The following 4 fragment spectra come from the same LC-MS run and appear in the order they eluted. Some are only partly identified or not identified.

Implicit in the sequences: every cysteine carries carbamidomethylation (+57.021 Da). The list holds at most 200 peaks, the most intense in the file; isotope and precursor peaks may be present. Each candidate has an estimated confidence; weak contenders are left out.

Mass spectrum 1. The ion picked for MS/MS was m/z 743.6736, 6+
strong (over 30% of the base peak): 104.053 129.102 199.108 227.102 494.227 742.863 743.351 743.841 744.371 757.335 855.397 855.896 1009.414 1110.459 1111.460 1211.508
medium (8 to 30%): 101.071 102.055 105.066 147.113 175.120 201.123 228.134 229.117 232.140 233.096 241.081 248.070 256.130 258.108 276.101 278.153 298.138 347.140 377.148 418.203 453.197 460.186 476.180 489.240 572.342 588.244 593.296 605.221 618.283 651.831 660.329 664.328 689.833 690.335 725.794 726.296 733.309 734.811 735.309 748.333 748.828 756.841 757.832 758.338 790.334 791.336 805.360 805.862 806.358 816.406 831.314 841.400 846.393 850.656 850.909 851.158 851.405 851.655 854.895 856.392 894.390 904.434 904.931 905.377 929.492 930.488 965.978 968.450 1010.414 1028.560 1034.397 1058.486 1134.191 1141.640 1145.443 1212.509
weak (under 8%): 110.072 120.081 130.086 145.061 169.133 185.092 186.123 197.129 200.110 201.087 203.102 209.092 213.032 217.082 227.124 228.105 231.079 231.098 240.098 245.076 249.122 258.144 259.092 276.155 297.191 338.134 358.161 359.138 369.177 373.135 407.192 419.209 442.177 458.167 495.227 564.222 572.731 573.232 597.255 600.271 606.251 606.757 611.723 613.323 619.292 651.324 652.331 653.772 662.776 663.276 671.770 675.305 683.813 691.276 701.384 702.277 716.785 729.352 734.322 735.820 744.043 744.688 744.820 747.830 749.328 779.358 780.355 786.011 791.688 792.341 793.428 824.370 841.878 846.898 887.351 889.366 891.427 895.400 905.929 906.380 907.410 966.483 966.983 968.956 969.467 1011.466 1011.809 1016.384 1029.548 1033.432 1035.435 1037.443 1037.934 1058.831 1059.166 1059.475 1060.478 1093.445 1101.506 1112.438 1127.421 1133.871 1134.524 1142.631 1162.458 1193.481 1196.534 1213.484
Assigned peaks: -
Sequence: unknown

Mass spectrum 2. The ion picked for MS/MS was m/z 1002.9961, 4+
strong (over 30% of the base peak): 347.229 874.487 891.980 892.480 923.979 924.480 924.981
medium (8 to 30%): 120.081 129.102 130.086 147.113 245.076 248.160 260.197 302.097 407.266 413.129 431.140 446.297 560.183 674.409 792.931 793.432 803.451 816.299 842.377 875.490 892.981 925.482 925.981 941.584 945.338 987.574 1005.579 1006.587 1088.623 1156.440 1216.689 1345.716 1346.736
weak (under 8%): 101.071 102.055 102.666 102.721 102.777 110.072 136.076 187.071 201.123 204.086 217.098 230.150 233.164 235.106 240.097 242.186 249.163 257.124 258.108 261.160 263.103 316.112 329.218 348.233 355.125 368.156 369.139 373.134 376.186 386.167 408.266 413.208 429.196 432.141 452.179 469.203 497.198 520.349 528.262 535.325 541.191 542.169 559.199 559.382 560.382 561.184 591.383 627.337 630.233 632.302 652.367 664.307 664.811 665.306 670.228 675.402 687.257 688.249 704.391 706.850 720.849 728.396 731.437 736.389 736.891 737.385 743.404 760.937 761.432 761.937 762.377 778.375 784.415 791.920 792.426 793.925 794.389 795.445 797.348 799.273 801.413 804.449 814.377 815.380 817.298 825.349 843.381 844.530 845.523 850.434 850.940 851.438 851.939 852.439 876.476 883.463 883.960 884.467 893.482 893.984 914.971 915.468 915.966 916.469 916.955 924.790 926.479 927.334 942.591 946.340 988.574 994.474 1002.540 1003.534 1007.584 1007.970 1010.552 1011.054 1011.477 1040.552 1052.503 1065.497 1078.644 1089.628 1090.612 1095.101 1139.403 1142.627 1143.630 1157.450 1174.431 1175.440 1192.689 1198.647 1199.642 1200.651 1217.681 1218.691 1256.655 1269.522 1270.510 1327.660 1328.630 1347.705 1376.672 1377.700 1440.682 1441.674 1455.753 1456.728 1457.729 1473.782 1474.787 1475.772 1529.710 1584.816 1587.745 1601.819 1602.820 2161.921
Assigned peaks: -
Sequence: unassigned

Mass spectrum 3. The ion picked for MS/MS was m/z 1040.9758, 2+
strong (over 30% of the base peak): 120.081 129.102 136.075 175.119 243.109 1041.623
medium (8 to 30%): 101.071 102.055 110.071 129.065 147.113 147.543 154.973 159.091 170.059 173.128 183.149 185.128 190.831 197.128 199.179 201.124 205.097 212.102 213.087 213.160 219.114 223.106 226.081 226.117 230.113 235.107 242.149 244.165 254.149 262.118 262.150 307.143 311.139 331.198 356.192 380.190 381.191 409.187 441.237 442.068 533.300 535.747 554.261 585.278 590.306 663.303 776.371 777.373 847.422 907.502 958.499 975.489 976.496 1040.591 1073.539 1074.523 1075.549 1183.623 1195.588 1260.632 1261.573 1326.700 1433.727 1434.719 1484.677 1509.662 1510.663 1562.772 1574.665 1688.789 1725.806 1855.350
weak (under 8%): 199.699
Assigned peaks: -
Sequence: not identified

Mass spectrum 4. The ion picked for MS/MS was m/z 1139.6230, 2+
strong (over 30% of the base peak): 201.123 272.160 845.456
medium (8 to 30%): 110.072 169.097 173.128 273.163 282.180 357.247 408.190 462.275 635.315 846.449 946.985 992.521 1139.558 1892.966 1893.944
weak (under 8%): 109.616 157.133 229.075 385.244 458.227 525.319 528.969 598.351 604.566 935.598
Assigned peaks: -
Sequence: unassigned

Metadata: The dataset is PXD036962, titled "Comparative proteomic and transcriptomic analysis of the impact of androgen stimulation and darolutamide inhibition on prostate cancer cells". Sample from Homo sapiens. Sample details: strain: VCaP; material: prostate cancer cell line. Proteins were cut into peptides with trypsin. Mass spectrometer Q Exactive Plus, fragmentation HCD.